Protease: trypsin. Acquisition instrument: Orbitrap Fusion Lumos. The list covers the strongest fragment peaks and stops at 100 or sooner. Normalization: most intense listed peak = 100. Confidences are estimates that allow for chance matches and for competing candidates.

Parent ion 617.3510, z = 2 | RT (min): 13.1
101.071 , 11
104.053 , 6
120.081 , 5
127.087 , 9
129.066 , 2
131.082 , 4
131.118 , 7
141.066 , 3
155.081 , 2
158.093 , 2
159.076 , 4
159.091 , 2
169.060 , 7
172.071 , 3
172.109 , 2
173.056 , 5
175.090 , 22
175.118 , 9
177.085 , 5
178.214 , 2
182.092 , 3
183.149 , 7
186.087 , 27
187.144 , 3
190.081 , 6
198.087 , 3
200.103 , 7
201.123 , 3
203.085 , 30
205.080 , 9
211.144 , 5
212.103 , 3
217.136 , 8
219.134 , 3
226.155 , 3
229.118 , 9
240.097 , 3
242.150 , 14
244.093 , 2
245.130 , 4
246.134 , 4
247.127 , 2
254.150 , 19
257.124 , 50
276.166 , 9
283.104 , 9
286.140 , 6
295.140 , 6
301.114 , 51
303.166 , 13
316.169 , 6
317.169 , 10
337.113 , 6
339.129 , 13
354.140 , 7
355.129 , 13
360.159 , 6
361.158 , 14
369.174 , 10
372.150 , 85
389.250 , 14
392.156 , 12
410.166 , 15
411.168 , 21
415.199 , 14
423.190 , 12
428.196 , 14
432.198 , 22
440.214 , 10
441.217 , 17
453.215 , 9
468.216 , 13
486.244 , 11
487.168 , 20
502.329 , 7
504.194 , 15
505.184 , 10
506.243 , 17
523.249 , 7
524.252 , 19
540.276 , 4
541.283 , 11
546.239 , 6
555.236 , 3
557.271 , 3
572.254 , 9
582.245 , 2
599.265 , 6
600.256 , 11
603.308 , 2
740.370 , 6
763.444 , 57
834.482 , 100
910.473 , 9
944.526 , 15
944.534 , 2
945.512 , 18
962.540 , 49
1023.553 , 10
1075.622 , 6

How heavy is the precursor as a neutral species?
Mass (neutral) 1232.687 Da, computed as (m/z − 1.00728) × 2.

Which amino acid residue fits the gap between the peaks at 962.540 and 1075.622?
With a residue mass of 113.084, leucine or isoleucine (L/I) matches the gap of 113.082.

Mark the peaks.
175.118: y1 | 276.166: y2 | 389.250: y3 | 502.329: y4 | 763.444: y6 | 834.482: y7 | 962.540: y8 | 1075.622: y9 | 159.076: b2 | 158.093: y1-NH3 | 944.534: y8-H2O | 945.512: y8-NH3 | 141.066: b2-H2O | 254.150: b3-H2O | 131.082: a2 | 101.071: imm Q | 120.081: imm F

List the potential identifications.
  GTLQAFNILTR, 0.99

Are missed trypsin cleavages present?
There are none.

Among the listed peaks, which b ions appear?
b2.

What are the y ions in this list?
y1, y2, y3, y4, y6, y7, y8 and y9.

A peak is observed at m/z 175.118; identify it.
m/z 175.118 corresponds to y1, i.e. the last residue (R), charge 1+.